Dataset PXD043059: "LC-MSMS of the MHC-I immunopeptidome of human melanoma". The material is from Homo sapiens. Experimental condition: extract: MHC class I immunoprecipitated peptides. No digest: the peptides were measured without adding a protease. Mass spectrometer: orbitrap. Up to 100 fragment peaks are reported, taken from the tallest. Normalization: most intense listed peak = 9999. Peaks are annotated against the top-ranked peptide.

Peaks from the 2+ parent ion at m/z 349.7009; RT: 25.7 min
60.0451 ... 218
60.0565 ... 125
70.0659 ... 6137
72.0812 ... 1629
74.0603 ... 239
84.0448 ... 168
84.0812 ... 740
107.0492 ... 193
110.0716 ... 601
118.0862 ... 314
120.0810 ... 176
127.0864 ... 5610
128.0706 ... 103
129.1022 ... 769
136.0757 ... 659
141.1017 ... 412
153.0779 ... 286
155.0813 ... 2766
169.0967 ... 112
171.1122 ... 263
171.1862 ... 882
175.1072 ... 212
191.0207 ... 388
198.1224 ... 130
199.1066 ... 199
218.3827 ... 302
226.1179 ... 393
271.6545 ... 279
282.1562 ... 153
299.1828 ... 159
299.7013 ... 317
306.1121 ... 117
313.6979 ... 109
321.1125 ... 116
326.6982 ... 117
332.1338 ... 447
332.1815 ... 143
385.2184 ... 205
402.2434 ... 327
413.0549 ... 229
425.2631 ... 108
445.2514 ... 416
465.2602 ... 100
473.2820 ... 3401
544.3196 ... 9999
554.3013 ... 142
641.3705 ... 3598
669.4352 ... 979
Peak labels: 118.0862: y1, 175.1072: y2, 402.2434: y4, 473.2820: y5, 544.3196: y6, 641.3705: y7, 155.0813: b2, 226.1179: b3, 385.2184: y4-NH3, 282.1562: b7-H2O 2+, 127.0864: a2, 198.1224: a3, 141.1017: PA-CO internal, 169.0967: PA internal, 299.1828: AAR internal, 70.0659: Imm-P, 72.0812: Imm-V
Best candidate: GPAARAGV
Reliability: 0.99
Elemental formula: C29H51N11O9; Precursor error: +0.2 ppm; Bond coverage: 6 of 7; Taxon: Homo sapiens; Neutral mass: 697.387 Da; Order not fixed by the main ion series: R5-A6